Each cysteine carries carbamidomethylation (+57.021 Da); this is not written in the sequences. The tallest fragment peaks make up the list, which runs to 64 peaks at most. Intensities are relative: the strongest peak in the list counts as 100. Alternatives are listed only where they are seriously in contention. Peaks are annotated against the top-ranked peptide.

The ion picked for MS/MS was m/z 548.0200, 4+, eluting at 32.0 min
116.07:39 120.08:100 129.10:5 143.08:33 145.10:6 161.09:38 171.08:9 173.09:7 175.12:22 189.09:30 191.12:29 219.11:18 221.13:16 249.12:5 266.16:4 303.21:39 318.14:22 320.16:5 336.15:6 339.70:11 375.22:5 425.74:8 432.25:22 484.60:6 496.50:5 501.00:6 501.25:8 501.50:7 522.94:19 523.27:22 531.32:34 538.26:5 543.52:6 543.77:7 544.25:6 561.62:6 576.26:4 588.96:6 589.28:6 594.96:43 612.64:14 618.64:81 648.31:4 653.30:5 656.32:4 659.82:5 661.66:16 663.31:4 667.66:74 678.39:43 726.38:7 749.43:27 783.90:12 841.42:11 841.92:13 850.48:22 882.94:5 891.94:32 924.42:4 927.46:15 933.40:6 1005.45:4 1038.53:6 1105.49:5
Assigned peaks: y1 +R = 175.12; y2 +K = 303.21; y3 +E = 432.25; y4 +V = 531.32; y4²⁺ = 266.16; y5 +F = 678.39; y5²⁺ = 339.70; y6 +A = 749.43; y6²⁺ = 375.22; y7 +T = 850.48; y7²⁺ = 425.74; y9 +GM = 1038.53; y12²⁺ +RKE = 726.38; y12³⁺ = 484.60; y13²⁺ +D = 783.90; y13³⁺ = 522.94; y14²⁺ +D = 841.42; y15²⁺ +T = 891.94; y15³⁺ = 594.96; y16²⁺ +A = 927.46; y16³⁺ = 618.64; y17³⁺ +F = 667.66; y17⁴⁺ = 501.00; b2 +ST = 189.09; b3 +F = 336.15; y15-H2O²⁺ = 882.94; b2-H2O = 171.08; b3-H2O = 318.14; a2 = 161.09; parent-H2O⁴⁺ = 543.52; parent-NH3⁴⁺ = 543.77; AT-CO internal = 145.10; AT internal = 173.09; FA-CO internal = 191.12; FA internal = 219.11; TF-CO internal = 221.13; TF internal = 249.12; TFA internal = 320.16; F immonium = 120.08; y17⁴⁺ M+1 = 501.25; y17⁴⁺ M+2 = 501.50; y13³⁺ M+1 = 523.27; y14²⁺ M+1 = 841.92
Top hit: STFATDDRKEGMTAFVEKR
Posterior probability: 99%
Competing matches: none close
Modifications: none; Formula: C93H149N27O32S; Mass error: -3.4 ppm; Intensity explained: 83%; Bonds covered: 14 of 18; From protein: Enoyl-CoA hydratase, mitochondrial (ECHS1, P30084); Residues: 265-283; Taxon: Homo sapiens; Order taken from the database: S1-T2, R8-E10, G11-M12

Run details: Origin (species): Homo sapiens. Spectra were acquired by HCD fragmentation.